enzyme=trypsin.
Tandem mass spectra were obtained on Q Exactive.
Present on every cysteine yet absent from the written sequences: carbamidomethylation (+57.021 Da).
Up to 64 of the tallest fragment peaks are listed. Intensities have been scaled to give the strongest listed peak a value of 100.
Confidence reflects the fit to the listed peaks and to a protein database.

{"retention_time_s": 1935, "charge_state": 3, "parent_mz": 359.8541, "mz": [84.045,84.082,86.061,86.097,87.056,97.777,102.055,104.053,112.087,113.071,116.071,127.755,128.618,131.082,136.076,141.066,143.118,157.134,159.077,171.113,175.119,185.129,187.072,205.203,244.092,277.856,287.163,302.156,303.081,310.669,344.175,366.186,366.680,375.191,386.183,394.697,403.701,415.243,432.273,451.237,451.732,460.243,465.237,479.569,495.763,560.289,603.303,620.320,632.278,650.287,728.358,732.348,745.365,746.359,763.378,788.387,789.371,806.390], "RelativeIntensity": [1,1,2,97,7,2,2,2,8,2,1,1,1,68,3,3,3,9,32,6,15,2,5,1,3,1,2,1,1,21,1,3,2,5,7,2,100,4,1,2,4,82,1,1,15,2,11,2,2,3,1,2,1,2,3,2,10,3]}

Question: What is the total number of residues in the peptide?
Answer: 10 residues long.

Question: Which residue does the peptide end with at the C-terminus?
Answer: R, that is, arginine.

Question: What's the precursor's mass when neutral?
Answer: A neutral mass of 1076.540 Da follows from (m/z − 1.00728) × 3.

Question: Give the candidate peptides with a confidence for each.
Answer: SAIGEGMTRR
Confidence: near certain, 99%

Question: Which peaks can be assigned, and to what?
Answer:
m/z 84.05: imm(E-H2O)
m/z 86.10: imm(L/I)
m/z 102.06: imm(E)
m/z 104.05: imm(M)
m/z 112.09: imm(R-NH3)
m/z 131.08: a2
m/z 141.07: b2-H2O
m/z 143.12: IG-CO internal
m/z 157.13: AI-CO internal
m/z 159.08: b2
m/z 171.11: IG internal
m/z 175.12: y1
m/z 185.13: AI internal
m/z 187.07: GE internal
m/z 244.09: GEG internal
m/z 302.16: y5-NH3++
m/z 310.67: y5++
m/z 366.19: y6-H2O++
m/z 366.68: y6-NH3++
m/z 375.19: y6++
m/z 394.70: y7-H2O++
m/z 403.70: y7++
m/z 415.24: y3-NH3
m/z 432.27: y3
m/z 451.24: y8-H2O++
m/z 451.73: y8-NH3++
m/z 460.24: y8++
m/z 495.76: y9++
m/z 603.30: y5-NH3
m/z 732.35: y6-NH3
m/z 788.39: y7-H2O
m/z 789.37: y7-NH3
m/z 806.39: y7

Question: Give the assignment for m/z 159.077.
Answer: mz=159.077; ion=b2; description=the first 2 residues (SA), charge 1+